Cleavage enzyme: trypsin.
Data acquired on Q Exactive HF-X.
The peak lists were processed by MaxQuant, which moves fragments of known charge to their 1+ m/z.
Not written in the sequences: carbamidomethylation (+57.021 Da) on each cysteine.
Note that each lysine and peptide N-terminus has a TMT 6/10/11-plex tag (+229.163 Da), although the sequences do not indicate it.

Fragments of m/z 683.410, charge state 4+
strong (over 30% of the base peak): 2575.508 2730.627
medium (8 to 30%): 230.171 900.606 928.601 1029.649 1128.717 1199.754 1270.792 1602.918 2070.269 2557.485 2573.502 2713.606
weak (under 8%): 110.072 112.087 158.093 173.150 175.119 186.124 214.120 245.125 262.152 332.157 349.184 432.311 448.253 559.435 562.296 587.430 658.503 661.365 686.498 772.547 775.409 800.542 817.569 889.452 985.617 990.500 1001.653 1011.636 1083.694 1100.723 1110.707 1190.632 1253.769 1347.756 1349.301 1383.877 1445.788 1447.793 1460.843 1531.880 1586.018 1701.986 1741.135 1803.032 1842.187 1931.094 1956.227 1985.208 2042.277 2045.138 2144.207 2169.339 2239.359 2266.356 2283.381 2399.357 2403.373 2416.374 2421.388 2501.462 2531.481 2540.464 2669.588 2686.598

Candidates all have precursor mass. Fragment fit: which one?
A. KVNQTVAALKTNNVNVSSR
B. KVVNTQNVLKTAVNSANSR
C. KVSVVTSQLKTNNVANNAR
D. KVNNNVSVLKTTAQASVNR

KVNQTVAALKTNNVNVSSR, choice A.

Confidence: 99%
Assignments:
imm(R-NH3): 112.087
y1-NH3: 158.093
y1: 175.119
int(VN-CO): 186.124
int(VN): 214.120
whole tag: 230.171
y2-NH3: 245.125
y2: 262.152
y3-NH3: 332.157
y3: 349.184
y4: 448.253
a1: 559.435
y5: 562.296
b1: 587.430
a2: 658.503
y6: 661.365
b2: 686.498
a3: 772.547
y7: 775.409
b3: 800.542
y8: 889.452
a4: 900.606
b4: 928.601
y9: 990.500
a5: 1001.653
b5-H2O: 1011.636
b5: 1029.649
a6: 1100.723
b6-H2O: 1110.707
b6: 1128.717
b7: 1199.754
b8-NH3: 1253.769
b8: 1270.792
y10: 1347.756
b9: 1383.877
y11: 1460.843
y12: 1531.880
y13: 1602.918
y14: 1701.986
b10: 1741.135
y15: 1803.032
b11: 1842.187
y16: 1931.094
b12: 1956.227
a13: 2042.277
y17: 2045.138
b13: 2070.269
y18: 2144.207
b14: 2169.339
b15-NH3: 2266.356
b15: 2283.381
precursor: 2730.627